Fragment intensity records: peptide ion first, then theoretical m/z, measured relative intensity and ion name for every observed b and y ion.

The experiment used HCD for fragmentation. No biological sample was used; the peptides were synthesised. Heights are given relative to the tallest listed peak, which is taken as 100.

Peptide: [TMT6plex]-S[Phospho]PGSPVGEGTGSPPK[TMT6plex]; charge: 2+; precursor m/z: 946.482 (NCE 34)
  376.2757=24 "y1"
  397.1686=78 "b1"
  473.3285=13 "y2"
  551.2428=9 "b3"
  570.3813=100 "y3"
  627.8482=6 "y11(2+)"
  638.2748=6 "b4"
  657.4133=9 "y4"
  671.3642=2 "y12(2+)"
  714.4348=12 "y5"
  735.3276=1 "b5"
  748.4013=11 "y14(2+)"
  815.4824=5 "y6"
  834.3960=10 "b6"
  872.5039=20 "y7"
  891.4175=2 "b7"
  1001.5465=3 "y8"
  1020.4601=5 "b8"
  1058.5680=17 "y9"
  1157.6364=1 "y10"
  1254.6891=19 "y11"
  1322.5826=1 "b12"
  1341.7212=3 "y12"
  1495.7954=13 "y14"

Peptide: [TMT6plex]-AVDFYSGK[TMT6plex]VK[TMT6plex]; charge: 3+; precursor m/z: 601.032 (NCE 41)
  301.2073=61 "b1"
  376.2757=64 "y1"
  400.2757=22 "b2"
  416.8047=4 "y3(2+)"
  445.3154=10 "y4(2+)"
  475.3441=27 "y2"
  488.8314=14 "y5(2+)"
  515.3027=100 "b3"
  570.3631=11 "y6(2+)"
  643.8973=34 "y7(2+)"
  662.3711=29 "b4"
  663.8765=16 "b8(2+)"
  701.4108=15 "y8(2+)"
  713.4108=5 "b9(2+)"
  750.9449=12 "y9(2+)"
  825.4344=16 "b5"
  889.6235=10 "y4"
  912.4664=9 "b6"
  969.4879=5 "b7"
  976.6555=15 "y5"
  1139.7189=7 "y6"
  1401.8142=3 "y8"

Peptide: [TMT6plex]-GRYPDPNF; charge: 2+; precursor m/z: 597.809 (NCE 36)
  166.0863=2 "y1"
  280.1292=1 "y2"
  352.2081=1 "b4(2+)"
  377.1819=5 "y3"
  409.7216=100 "b5(2+)"
  443.2928=1 "b2"
  458.2479=2 "b6(2+)"
  515.2694=3 "b7(2+)"
  703.4089=1 "b4"
  818.4358=6 "b5"

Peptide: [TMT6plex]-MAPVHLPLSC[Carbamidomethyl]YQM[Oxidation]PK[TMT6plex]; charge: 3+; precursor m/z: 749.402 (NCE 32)
  237.1679=2 "y2(2+)"
  310.6856=1 "y3(2+)"
  361.2107=6 "b1"
  376.2757=10 "y1"
  383.2176=100 "b5(2+)"
  432.2478=16 "b2"
  439.7596=33 "b6(2+)"
  473.3285=74 "y2"
  488.2860=8 "b7(2+)"
  529.3006=3 "b3"
  544.8280=11 "b8(2+)"
  588.3441=4 "b9(2+)"
  620.3639=14 "y3"
  628.3690=74 "b4"
  668.3594=6 "b10(2+)"
  684.8463=24 "y9(2+)"
  741.3883=5 "y10(2+)"
  748.4225=10 "y4"
  765.4279=55 "b5"
  813.9203=12 "b12(2+)"
  878.5120=40 "b6"
  887.4380=4 "b13(2+)"
  911.4858=8 "y5"
  1071.5165=6 "y6"
  1088.6488=1 "b8"
  1158.5485=9 "y7"
  1271.6326=2 "y8"
  1368.6853=13 "y9"

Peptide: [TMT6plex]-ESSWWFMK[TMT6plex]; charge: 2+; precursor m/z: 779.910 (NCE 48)
  359.2128=90 "b1"
  376.2757=42 "y1"
  446.2448=77 "b2"
  507.3162=27 "y2"
  533.2769=100 "b3"
  654.3846=16 "y3"
  719.3562=31 "b4"
  840.4639=6 "y4"
  905.4355=5 "b5"

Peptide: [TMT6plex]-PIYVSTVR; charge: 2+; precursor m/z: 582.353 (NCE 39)
  175.1190=100 "y1"
  274.1874=7 "y2"
  327.2230=2 "b1"
  375.2350=3 "y3"
  440.3070=23 "b2"
  462.2671=6 "y4"
  561.3355=10 "y5"
  603.3704=46 "b3"
  702.4388=18 "b4"
  724.3988=15 "y6"
  789.4708=16 "b5"
  837.4828=7 "y7"
  890.5185=12 "b6"

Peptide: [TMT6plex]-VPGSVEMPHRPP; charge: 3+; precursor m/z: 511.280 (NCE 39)
  116.0706=2 "y1"
  213.1234=13 "y2"
  253.6453=22 "y4(2+)"
  302.1717=40 "y5(2+)"
  329.2386=66 "b1"
  367.6920=3 "y6(2+)"
  369.2245=18 "y3"
  426.2914=1 "b2"
  483.3128=16 "b3"
  506.2834=34 "y4"
  570.3448=72 "b4"
  602.3006=1 "y11(2+)"
  603.3362=100 "y5"
  669.4133=37 "b5"
  734.3766=19 "y6"
  798.4559=44 "b6"
  863.4193=11 "y7"
  929.4964=4 "b7"

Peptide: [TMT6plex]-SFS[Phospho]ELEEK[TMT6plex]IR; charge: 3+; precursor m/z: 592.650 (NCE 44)
  175.1190=100 "y1"
  288.2030=19 "y2"
  317.2022=44 "b1"
  323.2341=17 "y3(2+)"
  387.7554=41 "y4(2+)"
  452.2767=8 "y5(2+)"
  464.2707=24 "b2"
  508.8187=29 "y6(2+)"
  774.5035=7 "y4"
  1016.6302=7 "y6"

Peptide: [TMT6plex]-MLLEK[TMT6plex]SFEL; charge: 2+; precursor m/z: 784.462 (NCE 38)
  361.2107=100 "b1"
  474.2948=70 "b2"
  537.3433=31 "b5(2+)"
  580.8593=47 "b6(2+)"
  587.3788=47 "b3"
  654.3935=34 "b7(2+)"
  716.4214=51 "b4"
  718.9148=69 "b8(2+)"
  852.5028=35 "y5"
  981.5454=27 "y6"
  1094.6295=27 "y7"
  1207.7135=27 "y8"

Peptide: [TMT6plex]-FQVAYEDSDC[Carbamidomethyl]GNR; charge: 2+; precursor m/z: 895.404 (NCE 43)
  175.1190=37 "y1"
  289.1619=5 "y2"
  346.1833=12 "y3"
  377.2386=66 "b1"
  505.2972=89 "b2"
  506.2140=100 "y4"
  604.3656=38 "b3"
  621.2409=4 "y5"
  675.4027=35 "b4"
  708.2729=39 "y6"
  823.2999=8 "y7"
  838.4661=7 "b5"
  952.3425=3 "y8"
  967.5087=4 "b6"
  1082.5356=5 "b7"
  1115.4059=3 "y9"
  1186.4430=6 "y10"
  1284.5946=2 "b9"
  1285.5114=3 "y11"
  1413.5699=3 "y12"

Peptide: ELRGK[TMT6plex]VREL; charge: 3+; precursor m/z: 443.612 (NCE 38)
  132.1019=18 "y1"
  243.1339=23 "b2"
  399.2350=7 "b3"
  407.2608=13 "b5(2+)"
  417.2456=13 "y3"
  437.2896=8 "y5(2+)"
  456.7950=27 "b6(2+)"
  465.8003=100 "y6(2+)"
  516.3140=15 "y4"
  534.8456=5 "b7(2+)"
  543.8509=3 "y7(2+)"